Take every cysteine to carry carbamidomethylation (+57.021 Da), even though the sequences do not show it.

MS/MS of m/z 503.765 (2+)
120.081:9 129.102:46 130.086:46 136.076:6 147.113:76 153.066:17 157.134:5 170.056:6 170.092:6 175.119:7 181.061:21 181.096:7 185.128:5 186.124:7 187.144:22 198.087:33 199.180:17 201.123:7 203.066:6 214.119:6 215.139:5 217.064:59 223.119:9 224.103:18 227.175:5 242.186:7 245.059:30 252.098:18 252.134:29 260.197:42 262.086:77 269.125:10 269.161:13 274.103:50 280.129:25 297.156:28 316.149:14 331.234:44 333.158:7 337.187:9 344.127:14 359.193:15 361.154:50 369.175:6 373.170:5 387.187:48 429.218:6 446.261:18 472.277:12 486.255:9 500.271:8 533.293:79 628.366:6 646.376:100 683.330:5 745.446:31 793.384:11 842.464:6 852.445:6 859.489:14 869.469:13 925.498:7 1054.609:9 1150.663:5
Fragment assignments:
- y1-H2O, 129.102
- y1-NH3, 130.086
- y1, 147.113
- int(AL-CO), 157.134
- int(AL), 185.128
- int(NV-CO), 186.124
- b2-CH4SO, 198.087
- int(LS), 201.123
- int(SD), 203.066
- int(NV), 214.119
- y2-H2O, 242.186
- b2-NH3, 245.059
- y2, 260.197
- b2, 262.086
- int(SDA), 274.103
- b3-CH4SO, 297.156
- int(LSD), 316.149
- y3, 331.234
- a3, 333.158
- b3-NH3, 344.127
- b3, 361.154
- int(LSDA), 387.187
- y4, 446.261
- y5, 533.293
- y6-H2O, 628.366
- y6, 646.376
- y7, 745.446
- y8-NH3, 842.464
- y8, 859.489
Potential peptides:
  M[Oxidation]NVLSDALK (secure)
Calculated mass: 1005.5165 Da; Intensity explained: 67%; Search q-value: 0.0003; Neutral mass: 1005.515 Da; Residues the ladder does not order: none

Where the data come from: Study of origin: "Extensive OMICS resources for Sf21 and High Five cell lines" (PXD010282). Species in the dataset: Spodoptera frugiperda and Trichoplusia ni. Experimental condition: strain: Sf21; material: cells; extract: tryptic peptides, high pH reversed-phase prefractionated; method: MaxQuant Andromeda peak list, HCD FTMS. Enzyme used for proteolysis: trypsin. Peaks come from MaxQuant's processed lists, in which most multiply charged fragments are given as 1+.